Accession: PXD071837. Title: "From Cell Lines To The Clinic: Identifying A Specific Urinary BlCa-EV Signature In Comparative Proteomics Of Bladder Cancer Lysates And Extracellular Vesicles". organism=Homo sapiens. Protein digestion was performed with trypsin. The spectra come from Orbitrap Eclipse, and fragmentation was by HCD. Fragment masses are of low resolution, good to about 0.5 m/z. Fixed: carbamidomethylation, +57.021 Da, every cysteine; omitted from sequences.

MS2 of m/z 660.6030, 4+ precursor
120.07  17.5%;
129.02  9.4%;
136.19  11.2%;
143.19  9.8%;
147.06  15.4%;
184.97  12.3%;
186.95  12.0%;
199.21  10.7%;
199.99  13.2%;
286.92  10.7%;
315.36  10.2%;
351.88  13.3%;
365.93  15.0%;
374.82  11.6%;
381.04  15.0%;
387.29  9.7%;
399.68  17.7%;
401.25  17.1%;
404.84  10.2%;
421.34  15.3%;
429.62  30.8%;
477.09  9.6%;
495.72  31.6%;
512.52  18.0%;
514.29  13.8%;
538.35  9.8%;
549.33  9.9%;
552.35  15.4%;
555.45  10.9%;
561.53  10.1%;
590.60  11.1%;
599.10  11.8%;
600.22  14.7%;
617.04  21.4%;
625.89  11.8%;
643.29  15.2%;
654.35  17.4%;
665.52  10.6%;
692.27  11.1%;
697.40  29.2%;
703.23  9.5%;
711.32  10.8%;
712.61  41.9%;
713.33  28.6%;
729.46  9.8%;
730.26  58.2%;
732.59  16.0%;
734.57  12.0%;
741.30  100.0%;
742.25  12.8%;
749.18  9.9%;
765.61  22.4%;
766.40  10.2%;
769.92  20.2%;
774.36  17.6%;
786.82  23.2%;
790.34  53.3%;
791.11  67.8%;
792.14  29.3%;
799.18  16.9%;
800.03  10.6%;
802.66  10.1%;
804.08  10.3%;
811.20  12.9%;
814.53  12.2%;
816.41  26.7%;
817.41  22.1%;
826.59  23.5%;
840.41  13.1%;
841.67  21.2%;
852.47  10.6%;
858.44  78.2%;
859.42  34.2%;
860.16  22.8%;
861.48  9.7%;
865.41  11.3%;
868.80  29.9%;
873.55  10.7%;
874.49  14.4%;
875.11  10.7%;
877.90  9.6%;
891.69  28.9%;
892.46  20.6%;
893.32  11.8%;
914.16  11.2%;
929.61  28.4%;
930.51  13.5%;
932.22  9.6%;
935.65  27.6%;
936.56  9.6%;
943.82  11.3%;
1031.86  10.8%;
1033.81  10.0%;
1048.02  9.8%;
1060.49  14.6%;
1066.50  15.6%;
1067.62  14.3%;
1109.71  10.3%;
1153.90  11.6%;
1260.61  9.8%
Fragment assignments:
147.06	y_1
703.23	y_6
816.41	y_7
929.61	y_8
1066.50	y_9
712.61	y_12++
741.30	y_13++
790.34	y_14++
891.69	y_16++
401.25	b_3
617.04	b_5
730.26	b_6
858.44	b_7
429.62	b_7++
1060.49	b_9
129.02	y_1-H2O
120.07	Imm-F
859.42	b_7 isotope
930.51	y_8 isotope
Proposed sequence: EDRESLQMAVGPFLHILESNLLK
Confidence: 0.99
Mods: none
Chemical formula: C117H191N31O36S
Calculated mass: 2638.3789 Da
Precursor error: +1.5 ppm
Intensity explained: 34%
From protein: Lysophosphatidic acid phosphatase type 6 (ACP6, Q9NPH0)
Position in protein: 292-314
Protein's organism: Homo sapiens
Neutral mass: 2638.383 Da
Order not fixed by the main ion series: E1-R3, E4-S5, M8-A9, P12-L14, E18-L22